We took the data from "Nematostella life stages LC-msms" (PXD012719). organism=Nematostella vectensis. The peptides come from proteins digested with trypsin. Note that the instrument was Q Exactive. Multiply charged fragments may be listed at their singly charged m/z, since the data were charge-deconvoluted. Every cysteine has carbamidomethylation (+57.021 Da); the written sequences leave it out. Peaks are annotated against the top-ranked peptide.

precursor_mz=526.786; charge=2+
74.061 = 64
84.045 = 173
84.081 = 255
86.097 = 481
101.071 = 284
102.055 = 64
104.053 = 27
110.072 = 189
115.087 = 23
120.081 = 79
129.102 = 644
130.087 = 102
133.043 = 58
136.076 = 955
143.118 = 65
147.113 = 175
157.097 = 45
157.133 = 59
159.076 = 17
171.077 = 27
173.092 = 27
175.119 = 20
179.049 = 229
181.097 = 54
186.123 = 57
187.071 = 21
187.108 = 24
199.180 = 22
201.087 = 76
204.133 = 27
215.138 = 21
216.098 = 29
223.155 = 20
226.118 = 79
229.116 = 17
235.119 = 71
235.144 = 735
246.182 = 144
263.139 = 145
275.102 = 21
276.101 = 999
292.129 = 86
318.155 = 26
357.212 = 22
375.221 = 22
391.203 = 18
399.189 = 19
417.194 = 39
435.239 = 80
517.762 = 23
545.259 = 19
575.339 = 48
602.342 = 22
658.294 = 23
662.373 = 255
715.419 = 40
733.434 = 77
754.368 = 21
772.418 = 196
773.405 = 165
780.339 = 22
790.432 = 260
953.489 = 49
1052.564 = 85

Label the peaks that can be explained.
147.113 [y_1], 246.182 [y_2], 375.221 [y_3], 575.339 [y_5], 662.373 [y_6], 790.432 [y_7], 953.489 [y_8], 263.139 [b_2], 129.102 [y_1-18], 130.087 [y_1-17], 357.212 [y_3-18], 772.418 [y_7-18], 773.405 [y_7-17], 235.144 [a_2], 1052.564 [p], 216.098 [QS internal], 292.129 [YQ internal], 84.045 [immonium E-18], 84.081 [immonium K-17], 86.097 [immonium L/I], 101.071 [immonium Q], 102.055 [immonium E], 136.076 [immonium Y]

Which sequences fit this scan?
1. VYQSSLEVK - 99%

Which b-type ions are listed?
b2.